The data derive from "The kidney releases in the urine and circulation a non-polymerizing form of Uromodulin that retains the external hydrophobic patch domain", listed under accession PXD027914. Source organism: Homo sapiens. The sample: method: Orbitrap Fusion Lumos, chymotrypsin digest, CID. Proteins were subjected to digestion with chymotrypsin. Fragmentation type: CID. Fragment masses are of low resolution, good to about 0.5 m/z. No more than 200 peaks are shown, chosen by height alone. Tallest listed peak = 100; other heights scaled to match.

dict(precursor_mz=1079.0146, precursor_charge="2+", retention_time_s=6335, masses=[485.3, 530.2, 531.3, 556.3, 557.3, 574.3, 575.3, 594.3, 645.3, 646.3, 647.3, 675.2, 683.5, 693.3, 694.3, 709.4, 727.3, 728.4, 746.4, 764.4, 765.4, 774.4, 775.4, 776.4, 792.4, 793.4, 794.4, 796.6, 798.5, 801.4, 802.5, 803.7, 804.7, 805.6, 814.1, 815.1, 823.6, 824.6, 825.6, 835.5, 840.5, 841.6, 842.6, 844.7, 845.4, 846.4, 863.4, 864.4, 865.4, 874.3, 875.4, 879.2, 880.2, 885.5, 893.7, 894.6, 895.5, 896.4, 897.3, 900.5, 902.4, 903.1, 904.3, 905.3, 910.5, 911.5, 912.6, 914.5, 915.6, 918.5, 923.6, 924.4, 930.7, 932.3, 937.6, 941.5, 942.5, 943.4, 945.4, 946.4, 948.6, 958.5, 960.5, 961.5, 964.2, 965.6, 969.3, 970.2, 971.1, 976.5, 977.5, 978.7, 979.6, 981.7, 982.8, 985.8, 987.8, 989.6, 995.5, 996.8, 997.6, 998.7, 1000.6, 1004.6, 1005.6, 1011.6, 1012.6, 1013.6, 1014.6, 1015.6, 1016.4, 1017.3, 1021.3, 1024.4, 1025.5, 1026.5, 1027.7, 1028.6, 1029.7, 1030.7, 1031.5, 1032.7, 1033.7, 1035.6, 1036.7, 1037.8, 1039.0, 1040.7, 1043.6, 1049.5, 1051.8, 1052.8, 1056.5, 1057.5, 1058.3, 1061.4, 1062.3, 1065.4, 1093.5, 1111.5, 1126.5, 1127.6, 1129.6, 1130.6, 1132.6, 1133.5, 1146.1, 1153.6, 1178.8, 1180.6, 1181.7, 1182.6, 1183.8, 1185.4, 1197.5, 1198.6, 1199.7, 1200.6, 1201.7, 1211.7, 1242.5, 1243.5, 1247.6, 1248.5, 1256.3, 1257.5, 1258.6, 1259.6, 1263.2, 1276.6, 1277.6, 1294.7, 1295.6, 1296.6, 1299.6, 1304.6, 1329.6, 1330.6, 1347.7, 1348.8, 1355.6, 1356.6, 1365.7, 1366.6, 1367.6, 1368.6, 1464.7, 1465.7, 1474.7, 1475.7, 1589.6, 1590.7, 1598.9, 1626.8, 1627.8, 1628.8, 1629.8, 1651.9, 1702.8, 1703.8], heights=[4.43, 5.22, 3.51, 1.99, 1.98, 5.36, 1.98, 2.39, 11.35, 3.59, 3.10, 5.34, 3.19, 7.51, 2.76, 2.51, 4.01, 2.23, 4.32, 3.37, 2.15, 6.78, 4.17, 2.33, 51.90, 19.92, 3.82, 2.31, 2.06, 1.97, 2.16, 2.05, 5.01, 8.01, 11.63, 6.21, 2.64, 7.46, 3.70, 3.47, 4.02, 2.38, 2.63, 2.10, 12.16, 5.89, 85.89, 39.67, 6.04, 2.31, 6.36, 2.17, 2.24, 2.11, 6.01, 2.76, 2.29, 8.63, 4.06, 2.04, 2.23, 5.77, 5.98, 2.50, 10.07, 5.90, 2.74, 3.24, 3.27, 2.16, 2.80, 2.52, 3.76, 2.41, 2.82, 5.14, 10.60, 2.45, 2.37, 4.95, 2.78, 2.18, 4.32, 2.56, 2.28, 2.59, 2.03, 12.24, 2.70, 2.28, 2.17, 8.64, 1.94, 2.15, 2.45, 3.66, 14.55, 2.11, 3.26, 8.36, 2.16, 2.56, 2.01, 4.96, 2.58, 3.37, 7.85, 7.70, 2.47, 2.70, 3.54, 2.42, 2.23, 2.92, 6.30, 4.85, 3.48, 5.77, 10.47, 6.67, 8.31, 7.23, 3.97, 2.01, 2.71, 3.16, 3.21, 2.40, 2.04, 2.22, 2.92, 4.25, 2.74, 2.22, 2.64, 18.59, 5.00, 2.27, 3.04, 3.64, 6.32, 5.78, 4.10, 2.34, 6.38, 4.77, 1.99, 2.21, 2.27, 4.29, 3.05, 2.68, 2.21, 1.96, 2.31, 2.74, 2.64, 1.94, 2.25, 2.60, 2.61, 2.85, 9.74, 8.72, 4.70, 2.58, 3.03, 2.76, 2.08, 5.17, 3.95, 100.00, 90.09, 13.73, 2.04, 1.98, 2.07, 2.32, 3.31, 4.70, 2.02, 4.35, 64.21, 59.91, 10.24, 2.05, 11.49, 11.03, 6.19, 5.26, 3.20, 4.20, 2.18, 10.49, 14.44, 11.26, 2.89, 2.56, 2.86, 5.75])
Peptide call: SMC(+57.02)KSVVAPATDGGLN(+0.98)LTSTF
Estimated probability: 0.95
Modifications: carbamidomethylation on C3 and deamidation on N16
Formula: C91H149N23O33S2
Calculated monoisotopic mass: 2156.0130 Da
Precursor error: +0.8 ppm
Bonds covered: 13 of 20
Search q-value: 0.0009
Protein: Prostaglandin-H2 D-isomerase (PTGDS, P41222)
Species: Homo sapiens
Stretches of unproven order: S1-M2, C3-S5, G14-L15, T18-F21
Peaks accounted for: 594.3 b5, 693.3 b6, 694.3 b6 13C, 764.4 a7, 774.4 b7-H2O, 792.4 b7, 793.4 b7 13C, 845.4 b8-H2O, 863.4 b8, 864.4 b8 13C, 910.5 y9, 911.5 y9 13C, 942.5 b9-H2O, 960.5 b9, 961.5 b9 13C, 970.2 y19++, 1025.5 y10, 1026.5 y10 13C, 1031.5 b10, 1126.5 y11, 1132.6 b11, 1133.5 b11 13C, 1197.5 y12, 1247.6 b12, 1248.5 b12 13C, 1294.7 y13, 1295.6 y13 13C, 1304.6 b13, 1365.7 y14, 1366.6 y14 13C, 1464.7 y15, 1465.7 y15 13C, 1474.7 b15, 1475.7 b15 13C, 1589.6 b16, 1702.8 b17